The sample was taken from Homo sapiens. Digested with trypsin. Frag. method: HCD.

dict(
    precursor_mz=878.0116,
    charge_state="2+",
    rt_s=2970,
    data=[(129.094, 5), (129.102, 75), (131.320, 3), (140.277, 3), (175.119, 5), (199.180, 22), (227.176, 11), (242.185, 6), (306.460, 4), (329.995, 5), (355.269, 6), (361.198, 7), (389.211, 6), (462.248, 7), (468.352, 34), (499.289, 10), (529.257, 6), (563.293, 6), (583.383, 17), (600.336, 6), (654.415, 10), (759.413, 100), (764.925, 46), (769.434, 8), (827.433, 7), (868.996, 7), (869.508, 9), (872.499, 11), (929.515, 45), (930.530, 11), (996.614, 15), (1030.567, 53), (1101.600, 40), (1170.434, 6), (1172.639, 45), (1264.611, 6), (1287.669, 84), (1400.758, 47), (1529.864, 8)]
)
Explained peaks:
y1 +R: 175.119
y2 +W: 361.198
y3 +T: 462.248
y4 +T: 563.293
y6 +PV: 759.413
y7 +I: 872.499
y8 +G: 929.515
y9 +T: 1030.567
y10 +A: 1101.600
y11 +A: 1172.639
y12 +D: 1287.669
y13 +I: 1400.758
y14^2 +K: 764.925
b2 +LI: 227.176
b3 +K: 355.269
b4 +I: 468.352
b5 +D: 583.383
b6 +A: 654.415
b10: 996.614
a2: 199.180
precursor-H2O^2: 868.996
precursor-NH3^2: 869.508
int(IK): 242.185
Matches:
* LIKIDAATGIPVTTWR (prob. 99%)
Molecular formula: C81H135N21O22; Precursor mass error: -0.2 ppm; Backbone bonds with an ion: 13 of 15; Measured neutral mass: 1754.009 Da; Residues whose order the peaks leave open: P11-V12